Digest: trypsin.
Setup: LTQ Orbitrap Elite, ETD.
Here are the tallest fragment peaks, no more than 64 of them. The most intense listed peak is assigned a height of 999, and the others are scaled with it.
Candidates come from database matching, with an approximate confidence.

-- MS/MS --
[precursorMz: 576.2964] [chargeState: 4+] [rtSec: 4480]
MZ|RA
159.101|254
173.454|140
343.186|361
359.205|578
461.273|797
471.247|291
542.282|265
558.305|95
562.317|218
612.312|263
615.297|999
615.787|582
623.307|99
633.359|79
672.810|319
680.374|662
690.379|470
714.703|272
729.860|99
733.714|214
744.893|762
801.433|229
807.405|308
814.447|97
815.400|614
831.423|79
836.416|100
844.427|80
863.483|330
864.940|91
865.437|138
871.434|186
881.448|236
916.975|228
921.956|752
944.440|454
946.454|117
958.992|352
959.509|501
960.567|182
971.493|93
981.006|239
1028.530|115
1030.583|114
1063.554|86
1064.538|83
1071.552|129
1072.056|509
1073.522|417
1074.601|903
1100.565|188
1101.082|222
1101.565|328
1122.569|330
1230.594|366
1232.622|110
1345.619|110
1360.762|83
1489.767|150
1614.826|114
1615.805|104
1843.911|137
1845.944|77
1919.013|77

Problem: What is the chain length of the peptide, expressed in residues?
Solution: Residue count: 21.

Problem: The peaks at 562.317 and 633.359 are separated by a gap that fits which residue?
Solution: Spacing 71.042 -> alanine (A), residue mass 71.037.

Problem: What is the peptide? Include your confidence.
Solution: SGSLVTAGRIDREELC[Carbamidomethyl]AQSPR
Match confidence: almost certain, 99%

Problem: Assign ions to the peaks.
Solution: 159.10 [z1], 343.19 [z3], 359.21 [y3], 461.27 [c5], 471.25 [z4], 542.28 [z5], 558.31 [y5], 562.32 [c6], 615.30 [z10²⁺], 633.36 [c7], 672.81 [z11²⁺], 680.37 [c13²⁺], 690.38 [c8], 714.70 [z19³⁺], 733.71 [z20³⁺], 744.89 [c14²⁺], 801.43 [c15²⁺], 807.41 [z13²⁺], 815.40 [z7], 831.42 [y7], 871.43 [z15²⁺], 881.45 [c16²⁺], 916.98 [c17²⁺], 921.96 [z16²⁺], 944.44 [z8], 971.49 [z17²⁺], 981.01 [c18²⁺], 1071.55 [z19²⁺], 1074.60 [c11], 1230.59 [z10+H], 1345.62 [z11+H], 1843.91 [z16+H]

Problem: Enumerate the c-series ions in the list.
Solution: c5, c6, c7, c8, c11, c13, c14, c15, c16, c17 and c18.

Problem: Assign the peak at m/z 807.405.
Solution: The signal at m/z 807.405 is annotated z13²⁺: the last 13 residues (RIDREELCAQSPR), charge 2+.

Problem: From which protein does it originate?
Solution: Protocadherin gamma subfamily A, 7 (Pcdhga7, Q6DD96), residues 83 to 103.

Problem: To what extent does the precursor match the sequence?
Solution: The calculated value is m/z 576.2947, and the resulting error is +3.0 ppm.